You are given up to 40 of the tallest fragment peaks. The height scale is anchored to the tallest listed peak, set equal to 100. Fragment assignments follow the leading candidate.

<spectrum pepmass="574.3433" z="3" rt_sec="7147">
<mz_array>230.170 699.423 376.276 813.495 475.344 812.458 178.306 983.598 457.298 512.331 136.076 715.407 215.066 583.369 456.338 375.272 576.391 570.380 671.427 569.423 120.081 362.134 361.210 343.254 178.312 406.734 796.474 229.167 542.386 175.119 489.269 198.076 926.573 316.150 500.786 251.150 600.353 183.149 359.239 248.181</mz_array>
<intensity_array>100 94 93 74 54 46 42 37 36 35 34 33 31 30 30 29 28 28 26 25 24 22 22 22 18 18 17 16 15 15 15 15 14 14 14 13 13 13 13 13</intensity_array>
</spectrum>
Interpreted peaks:
175.119  y1 +R
359.239  y3 +AL
715.407  y7
812.458  y8 +P
406.734  y8++
343.254  b1 +[TMT6plex]-L
457.298  b2 +N
570.380  b3 +L
699.423  b4 +E
796.474  b5 +P
542.386  a3
671.427  a4
230.170  tag ion
Best match: [TMT6plex]-LNLEPIPGALDALR (0.99)
Modifications: a TMT 6/10/11-plex tag on the N-terminus | Mass error: -0.3 ppm | Bond coverage: 9 of 13 | From protein: 5'(3')-deoxyribonucleotidase, cytosolic type (Nt5c, Q9JM14) | Neutral mass: 1720.008 Da | Cleavage: one end was not made by the enzyme

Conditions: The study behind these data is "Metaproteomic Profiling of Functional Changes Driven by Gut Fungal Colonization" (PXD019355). The sample was prepared from Mus musculus. Experimental condition: material: jejunal tissue. Proteins were cut into peptides with trypsin. Acquisition: HCD on Orbitrap Fusion Lumos.